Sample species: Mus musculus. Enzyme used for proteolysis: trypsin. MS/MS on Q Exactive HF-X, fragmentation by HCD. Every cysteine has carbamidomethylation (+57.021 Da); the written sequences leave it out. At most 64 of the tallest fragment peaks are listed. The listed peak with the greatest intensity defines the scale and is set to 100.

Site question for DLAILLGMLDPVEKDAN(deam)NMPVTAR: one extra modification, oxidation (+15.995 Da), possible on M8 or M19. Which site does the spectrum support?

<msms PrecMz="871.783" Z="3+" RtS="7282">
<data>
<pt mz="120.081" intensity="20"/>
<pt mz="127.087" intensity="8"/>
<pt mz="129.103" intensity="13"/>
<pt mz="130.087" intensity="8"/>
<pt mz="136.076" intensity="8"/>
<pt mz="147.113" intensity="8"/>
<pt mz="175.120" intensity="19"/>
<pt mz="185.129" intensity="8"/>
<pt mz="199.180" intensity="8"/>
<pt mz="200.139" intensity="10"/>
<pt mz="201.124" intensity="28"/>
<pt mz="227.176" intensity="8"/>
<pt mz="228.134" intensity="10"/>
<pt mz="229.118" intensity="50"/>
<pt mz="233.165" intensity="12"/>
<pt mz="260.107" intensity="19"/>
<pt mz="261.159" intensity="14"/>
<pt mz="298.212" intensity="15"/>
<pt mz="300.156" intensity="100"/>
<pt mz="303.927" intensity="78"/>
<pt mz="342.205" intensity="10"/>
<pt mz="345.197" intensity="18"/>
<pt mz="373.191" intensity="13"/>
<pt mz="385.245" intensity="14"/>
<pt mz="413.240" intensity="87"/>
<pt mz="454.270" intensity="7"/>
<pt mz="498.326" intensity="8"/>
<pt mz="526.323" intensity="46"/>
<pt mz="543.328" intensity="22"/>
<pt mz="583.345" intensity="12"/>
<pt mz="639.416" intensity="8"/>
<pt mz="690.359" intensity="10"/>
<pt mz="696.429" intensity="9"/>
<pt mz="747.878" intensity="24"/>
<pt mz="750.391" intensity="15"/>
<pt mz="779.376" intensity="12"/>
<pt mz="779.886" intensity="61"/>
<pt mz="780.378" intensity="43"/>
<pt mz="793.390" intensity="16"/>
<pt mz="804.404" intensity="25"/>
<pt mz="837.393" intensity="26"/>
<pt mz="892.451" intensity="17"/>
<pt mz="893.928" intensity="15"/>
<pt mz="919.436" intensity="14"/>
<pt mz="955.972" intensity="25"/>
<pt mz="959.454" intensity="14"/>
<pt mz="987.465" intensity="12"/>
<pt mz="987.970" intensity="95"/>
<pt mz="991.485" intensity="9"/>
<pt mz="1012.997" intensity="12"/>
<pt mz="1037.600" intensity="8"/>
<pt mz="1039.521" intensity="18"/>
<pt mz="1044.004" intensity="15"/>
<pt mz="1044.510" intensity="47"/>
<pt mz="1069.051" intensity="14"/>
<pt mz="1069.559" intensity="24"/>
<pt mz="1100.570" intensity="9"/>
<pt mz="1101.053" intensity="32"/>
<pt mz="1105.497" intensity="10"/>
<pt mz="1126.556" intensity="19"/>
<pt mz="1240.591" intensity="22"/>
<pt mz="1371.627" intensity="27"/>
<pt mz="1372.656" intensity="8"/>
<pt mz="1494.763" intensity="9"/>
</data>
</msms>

Ion(s) y14^2 at 779.886, y7 at 804.404 and y15^2 at 837.393: match for M19, no match for M8. It sits on M19: DLAILLGMLDPVEKDAN(deam)NM(ox)PVTAR.

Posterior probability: 95%
Peak identities:
300.156  b3
987.970  y18^2
413.240  b4
779.886  y14^2
229.118  b2
1044.510  y19^2
526.323  b5
1101.053  y20^2
201.124  a2
837.393  y15^2
804.404  y7
955.972  y18-64^2
1069.559  y20-64^2+i
747.878  y14-64^2
543.328  y5
175.120  y1
298.212  internal LAI
893.928  y16^2
959.454  y17^2
919.436  y8
1069.051  y20-64^2
385.245  a4
1105.497  y10
690.359  y6
1494.763  y14-64
696.429  b7
199.180  internal IL-28
185.129  internal LA
498.326  a5
639.416  b6
227.176  internal IL
454.270  internal PVEK